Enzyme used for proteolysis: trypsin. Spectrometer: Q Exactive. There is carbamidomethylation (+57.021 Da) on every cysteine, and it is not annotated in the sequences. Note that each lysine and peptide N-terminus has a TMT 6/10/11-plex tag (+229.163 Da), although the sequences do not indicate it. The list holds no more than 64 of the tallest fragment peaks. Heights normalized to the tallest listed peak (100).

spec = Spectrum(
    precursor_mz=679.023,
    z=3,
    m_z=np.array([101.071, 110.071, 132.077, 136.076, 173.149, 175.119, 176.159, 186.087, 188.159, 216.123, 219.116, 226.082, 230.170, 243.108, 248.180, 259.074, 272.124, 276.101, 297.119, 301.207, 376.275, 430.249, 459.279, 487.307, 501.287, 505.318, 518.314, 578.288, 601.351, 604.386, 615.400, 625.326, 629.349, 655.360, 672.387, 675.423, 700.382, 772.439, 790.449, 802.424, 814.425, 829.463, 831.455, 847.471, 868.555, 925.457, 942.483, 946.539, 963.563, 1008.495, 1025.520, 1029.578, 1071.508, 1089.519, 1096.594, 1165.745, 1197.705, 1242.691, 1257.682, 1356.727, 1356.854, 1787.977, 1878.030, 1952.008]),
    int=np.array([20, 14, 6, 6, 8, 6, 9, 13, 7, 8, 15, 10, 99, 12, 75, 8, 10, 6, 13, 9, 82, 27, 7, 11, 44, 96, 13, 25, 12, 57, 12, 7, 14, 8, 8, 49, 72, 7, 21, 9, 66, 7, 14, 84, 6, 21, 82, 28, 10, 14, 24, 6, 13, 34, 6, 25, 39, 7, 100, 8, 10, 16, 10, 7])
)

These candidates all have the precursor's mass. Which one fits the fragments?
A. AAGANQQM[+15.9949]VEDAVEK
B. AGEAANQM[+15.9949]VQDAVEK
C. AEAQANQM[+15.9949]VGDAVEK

C, peptide AEAQANQM[+15.9949]VGDAVEK. b and y ions matched in the spectrum: 6 for A, 7 for B and 15 for C.

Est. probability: 0.99
Peak identities: 230.170 is tag ion, 505.318 is y2, 847.471 is y6, 942.483 is b7, 376.275 is y1, 700.382 is b5, 814.425 is b6, 604.386 is y3, 675.423 is y4, 501.287 is b3, 1089.519 is b8, 946.539 is y7, 430.249 is b2, 1025.520 is b8-CH4SO, 790.449 is y5, 925.457 is b7-NH3, 101.071 is Q immonium, 629.349 is b4, 1071.508 is b8-H2O, 186.087 is int AN, 601.351 is a4, 243.108 is int NQ, 487.307 is y2-H2O, 272.124 is int VGD, 301.207 is b1, 672.387 is a5, 829.463 is y6-H2O, 772.439 is y5-H2O, 1029.578 is y8-CH4SO, 276.101 is int QM[+15.9949]